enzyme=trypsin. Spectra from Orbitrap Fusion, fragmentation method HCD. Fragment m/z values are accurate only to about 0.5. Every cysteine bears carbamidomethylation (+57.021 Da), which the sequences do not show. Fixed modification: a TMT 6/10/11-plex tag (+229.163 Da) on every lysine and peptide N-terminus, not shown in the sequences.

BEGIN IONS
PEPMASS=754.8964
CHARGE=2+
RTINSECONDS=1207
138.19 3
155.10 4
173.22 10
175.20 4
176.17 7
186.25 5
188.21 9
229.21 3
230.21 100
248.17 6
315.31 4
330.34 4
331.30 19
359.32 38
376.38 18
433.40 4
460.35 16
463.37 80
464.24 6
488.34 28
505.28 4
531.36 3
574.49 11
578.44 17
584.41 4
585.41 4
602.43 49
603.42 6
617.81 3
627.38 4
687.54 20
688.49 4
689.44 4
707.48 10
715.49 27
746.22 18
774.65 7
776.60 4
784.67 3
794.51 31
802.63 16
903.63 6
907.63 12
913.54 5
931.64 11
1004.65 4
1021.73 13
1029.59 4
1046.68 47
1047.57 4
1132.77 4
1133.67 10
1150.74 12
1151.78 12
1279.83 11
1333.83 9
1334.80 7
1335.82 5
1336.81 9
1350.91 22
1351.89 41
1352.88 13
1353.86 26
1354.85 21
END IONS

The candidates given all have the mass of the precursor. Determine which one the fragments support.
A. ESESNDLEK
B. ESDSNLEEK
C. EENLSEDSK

Result: C, EENLSEDSK. Series b and y, matched ions: 7 for A, 6 for B and 16 for C.

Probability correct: 0.99
Peaks accounted for: 331.30 [a1], 359.32 [b1], 376.38 [y1], 460.35 [a2], 463.37 [y2], 464.24 [y2 iso1], 488.34 [b2], 574.49 [a3], 578.44 [y3], 584.41 [b3-H2O], 585.41 [b3-NH3], 602.43 [b3], 603.42 [b3 iso1], 687.54 [a4], 707.48 [y4], 715.49 [b4], 746.22 [parent-H2O++], 776.60 [y5-H2O], 794.51 [y5], 802.63 [b5], 903.63 [a6], 907.63 [y6], 913.54 [b6-H2O], 931.64 [b6], 1004.65 [y7-NH3], 1021.73 [y7], 1029.59 [b7-NH3], 1046.68 [b7], 1047.57 [b7 iso1], 1132.77 [y8-H2O], 1133.67 [b8], 1150.74 [y8]